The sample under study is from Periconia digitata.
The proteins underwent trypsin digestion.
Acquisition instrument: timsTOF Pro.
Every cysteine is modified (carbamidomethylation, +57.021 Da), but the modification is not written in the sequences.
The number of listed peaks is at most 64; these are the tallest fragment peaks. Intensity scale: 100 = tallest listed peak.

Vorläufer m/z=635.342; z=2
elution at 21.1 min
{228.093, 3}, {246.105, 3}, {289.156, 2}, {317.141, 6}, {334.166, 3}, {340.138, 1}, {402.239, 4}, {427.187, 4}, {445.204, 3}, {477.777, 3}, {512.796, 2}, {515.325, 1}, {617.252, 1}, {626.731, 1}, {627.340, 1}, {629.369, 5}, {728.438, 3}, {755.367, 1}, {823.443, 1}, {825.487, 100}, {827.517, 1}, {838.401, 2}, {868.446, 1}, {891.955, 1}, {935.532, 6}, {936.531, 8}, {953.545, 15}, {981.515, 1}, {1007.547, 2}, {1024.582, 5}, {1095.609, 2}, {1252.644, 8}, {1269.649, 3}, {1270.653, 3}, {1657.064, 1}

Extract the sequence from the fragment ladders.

A precursor at m/z 635.342 with charge 2+ means a neutral mass of 1268.669 Da.

Here is the y series, read from the C-terminus and starting from water plus a proton (19.018):
y2 289.156: +270.138 = tentatively N + R, order unknown
y3 402.239: +113.083 = L/I
y4 515.325: +113.086 = L/I
y5 629.369: +114.044 = N
y6 728.438: +99.069 = V
y7 825.487: +97.049 = P
y8 953.545: +128.058 = Q
y9 1024.582: +71.037 = A
y10 1095.609: +71.027 = A
From the last y ion up to MH+: 174.07 = possibly S + S

The b ladder begins at 1.007 (a proton) and is read from the N-terminus:
b? 246.105: +245.098 = tentatively M + N, order unknown
b? 317.141: +71.036 = A
b? 445.204: +128.063 = Q
b? 755.367: +310.163 = a gap that this step does not resolve
b? 868.446: +113.079 = L/I
b? 981.515: +113.069 = L/I
Between the last b ion and the whole peptide (MH+ - H2O): 270.15 = tentatively N + R, order unknown

Together the steps give [gap 174.07]AAQPVNLL[gap 270.138], with each open stretch written as its mass. I and L are not distinguished.

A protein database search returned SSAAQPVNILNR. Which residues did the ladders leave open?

174.07 Da is SS, whose residues add up to 174.064.
270.138 Da is NR, whose residues add up to 270.144.
Calculated mass 1268.684 Da; observed 1268.669 Da.

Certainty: 0.99
Peaks accounted for: {"b3-H2O": 228.093, "b3": 246.105, "y2": 289.156, "b4": 317.141, "y3": 402.239, "b5-H2O": 427.187, "b5": 445.204, "y9++": 512.796, "y4": 515.325, "y5": 629.369, "y6": 728.438, "b8": 755.367, "y7": 825.487, "b9": 868.446, "y8-NH3": 936.531, "y8": 953.545, "b10": 981.515, "y9-NH3": 1007.547, "y9": 1024.582, "y10": 1095.609}